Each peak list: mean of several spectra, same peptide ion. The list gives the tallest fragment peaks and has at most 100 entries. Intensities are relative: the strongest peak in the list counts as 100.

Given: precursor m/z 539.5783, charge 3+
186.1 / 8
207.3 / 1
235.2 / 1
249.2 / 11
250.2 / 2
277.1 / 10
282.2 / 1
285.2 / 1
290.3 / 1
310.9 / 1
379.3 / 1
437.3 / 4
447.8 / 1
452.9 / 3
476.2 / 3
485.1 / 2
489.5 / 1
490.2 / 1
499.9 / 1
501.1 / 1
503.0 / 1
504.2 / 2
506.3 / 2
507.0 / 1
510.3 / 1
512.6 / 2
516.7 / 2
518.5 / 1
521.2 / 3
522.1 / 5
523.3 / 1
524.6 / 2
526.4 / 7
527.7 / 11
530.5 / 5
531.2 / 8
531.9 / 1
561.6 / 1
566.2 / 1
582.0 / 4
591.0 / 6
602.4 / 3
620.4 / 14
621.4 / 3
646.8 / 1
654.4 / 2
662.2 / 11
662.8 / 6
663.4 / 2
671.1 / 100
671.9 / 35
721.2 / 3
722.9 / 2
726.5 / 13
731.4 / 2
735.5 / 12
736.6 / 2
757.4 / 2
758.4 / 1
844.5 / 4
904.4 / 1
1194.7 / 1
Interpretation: FEC[Carbamidomethyl]EFFHPNVYK, very strong
PTMs: carbamidomethylation on C3; Matched intensity: 58%; Bond coverage: 6 of 11; Order taken from the database: F6-H7, P8-K12
Fragment assignments: 249.2: a2, 277.1: b2, 437.3: b3, 452.9: y7(2+), 526.4: y8(2+), 582.0: y9-H2O(2+), 591.0: y9(2+), 602.4: y5-H2O, 620.4: y5, 621.4: y5 isotope, 662.2: y10-H2O(2+) or y10-NH3(2+), 671.1: y10(2+), 726.5: y11-H2O(2+), 735.5: y11(2+)

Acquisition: Source species: Schizosaccharomyces pombe. The fragmentation method was CID. Expect fragment mass errors of up to 0.5 m/z.